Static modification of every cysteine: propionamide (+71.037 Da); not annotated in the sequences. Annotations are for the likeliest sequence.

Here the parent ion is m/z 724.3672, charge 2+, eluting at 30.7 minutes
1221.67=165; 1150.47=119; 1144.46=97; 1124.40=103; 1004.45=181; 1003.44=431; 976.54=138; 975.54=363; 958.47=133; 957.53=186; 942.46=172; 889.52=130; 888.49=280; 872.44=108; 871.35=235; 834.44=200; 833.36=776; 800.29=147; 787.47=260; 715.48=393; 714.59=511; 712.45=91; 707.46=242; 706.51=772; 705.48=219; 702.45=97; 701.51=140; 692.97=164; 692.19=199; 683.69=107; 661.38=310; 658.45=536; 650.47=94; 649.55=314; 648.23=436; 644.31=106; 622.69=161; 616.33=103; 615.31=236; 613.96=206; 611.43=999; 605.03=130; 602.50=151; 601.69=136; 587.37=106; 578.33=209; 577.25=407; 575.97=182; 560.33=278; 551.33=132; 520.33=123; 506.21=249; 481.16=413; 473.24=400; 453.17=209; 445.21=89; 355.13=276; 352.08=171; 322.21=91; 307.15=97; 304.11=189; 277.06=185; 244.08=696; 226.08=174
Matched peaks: 304.11 y2, 445.21 b4, 506.21 y4, 575.97 y11^2, 577.25 y5, 587.37 a6, 611.43 y12^2, 615.31 b6, 616.33 b6 M+1, 648.23 y6, 800.29 b8, 833.36 y8, 834.44 y8 M+1, 871.35 b9, 872.44 b9 M+1, 942.46 b10, 1003.44 y10, 1004.45 y10 M+1, 1144.46 b12, 1150.47 y11
Match: LIAM[Oxidation]GINAAASDER, confident, 99%
Modified residues: oxidation on M4
Formula: C59H102N18O22S
Calculated mass: 1446.7137 Da
Share of listed intensity explained: 35%
Bond coverage: 8 of 13
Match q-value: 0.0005

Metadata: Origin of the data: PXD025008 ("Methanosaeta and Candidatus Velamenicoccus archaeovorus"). Metaproteomics of a methanogenic limonene-degrading enrichment culture containing Methanosaeta and the Omnitrophica (OP3) epibiont Candidatus Velamenicoccus archaeovorus, to study its predatory metabolism. Two replicate cultures were split by differential centrifugation into three cell fractions (10kS cells, 100S aggregates, 100S cells), each separated by SDS-PAGE into 10 gel slices. Sample conditions: run type: fraction series; organism: Methanosaeta and Candidatus Velamenicoccus archaeovorus (enrichment culture); material: cells; medium: methanogenic medium with limonene as carbon source; fraction: gel slice 10. The digestion used trypsin. MS/MS on LTQ Orbitrap Velos, fragmentation by CID. MS2 resolution: low (0.5 m/z tolerance).